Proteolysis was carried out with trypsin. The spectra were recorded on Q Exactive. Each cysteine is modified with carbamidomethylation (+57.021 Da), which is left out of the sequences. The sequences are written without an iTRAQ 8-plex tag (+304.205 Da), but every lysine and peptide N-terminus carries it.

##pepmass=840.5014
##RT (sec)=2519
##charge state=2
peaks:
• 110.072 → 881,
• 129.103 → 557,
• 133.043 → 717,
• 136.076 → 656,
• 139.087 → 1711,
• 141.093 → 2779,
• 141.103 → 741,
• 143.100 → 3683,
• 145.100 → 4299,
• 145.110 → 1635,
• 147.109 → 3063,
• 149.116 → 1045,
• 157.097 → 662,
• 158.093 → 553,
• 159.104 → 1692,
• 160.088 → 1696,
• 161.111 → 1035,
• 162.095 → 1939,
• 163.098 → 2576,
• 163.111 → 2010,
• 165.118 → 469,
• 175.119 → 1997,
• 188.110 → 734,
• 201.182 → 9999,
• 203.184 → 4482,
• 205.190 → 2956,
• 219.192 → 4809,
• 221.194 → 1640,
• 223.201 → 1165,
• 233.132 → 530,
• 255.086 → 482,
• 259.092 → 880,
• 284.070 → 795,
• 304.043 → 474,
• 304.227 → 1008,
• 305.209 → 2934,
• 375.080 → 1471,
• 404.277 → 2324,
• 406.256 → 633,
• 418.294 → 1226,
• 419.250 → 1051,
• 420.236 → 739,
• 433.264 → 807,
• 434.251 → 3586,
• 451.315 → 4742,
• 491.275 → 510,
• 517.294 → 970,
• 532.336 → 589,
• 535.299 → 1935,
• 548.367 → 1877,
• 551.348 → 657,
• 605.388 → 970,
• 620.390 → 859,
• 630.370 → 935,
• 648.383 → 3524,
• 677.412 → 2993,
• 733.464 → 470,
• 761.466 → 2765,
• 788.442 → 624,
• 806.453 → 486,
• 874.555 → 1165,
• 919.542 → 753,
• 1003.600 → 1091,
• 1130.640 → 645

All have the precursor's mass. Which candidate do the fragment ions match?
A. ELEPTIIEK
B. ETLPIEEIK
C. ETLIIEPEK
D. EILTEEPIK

C, that is, ETLIIEPEK.

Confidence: near certain
Fragment ions: tag ion at 305.209, a1 at 406.256, b1 at 434.251, y1 at 451.315, b2-H2O at 517.294, b2 at 535.299, a3 at 620.390, b3-H2O at 630.370, b3 at 648.383, y3 at 677.412, b4 at 761.466, y4-H2O at 788.442, y4 at 806.453, b5 at 874.555, y5 at 919.542, b6 at 1003.600